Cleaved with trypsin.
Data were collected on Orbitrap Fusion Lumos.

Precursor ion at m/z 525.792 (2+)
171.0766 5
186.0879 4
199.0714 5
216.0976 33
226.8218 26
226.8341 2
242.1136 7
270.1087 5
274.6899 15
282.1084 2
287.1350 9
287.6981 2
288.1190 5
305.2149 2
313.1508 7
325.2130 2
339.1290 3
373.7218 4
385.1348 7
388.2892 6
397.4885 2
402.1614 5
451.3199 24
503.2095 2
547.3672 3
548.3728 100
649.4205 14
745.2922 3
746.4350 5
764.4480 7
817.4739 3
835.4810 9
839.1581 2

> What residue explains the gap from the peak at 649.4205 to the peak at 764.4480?
The residue matching the gap of 115.0275 is aspartate (D), residue mass 115.0269.

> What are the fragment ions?
- y1, 451.3199
- y2, 548.3728
- y3, 649.4205
- y4, 764.4480
- y5, 835.4810
- b2, 216.0976
- b3, 287.1350
- b4, 402.1614
- b5, 503.2095
- y4-H2O, 746.4350
- y4-H2O 2+, 373.7218
- y5-H2O, 817.4739
- b2-NH3, 199.0714
- b3-NH3, 270.1087
- b4-NH3, 385.1348
- int. NA, 186.0879
- int. ADT, 288.1190
- cleaved tag, 305.2149

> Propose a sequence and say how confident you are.
TNADTPK[TMTpro]
Reliability: 99%
Other contenders: none

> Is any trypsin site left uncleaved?
No missed sites.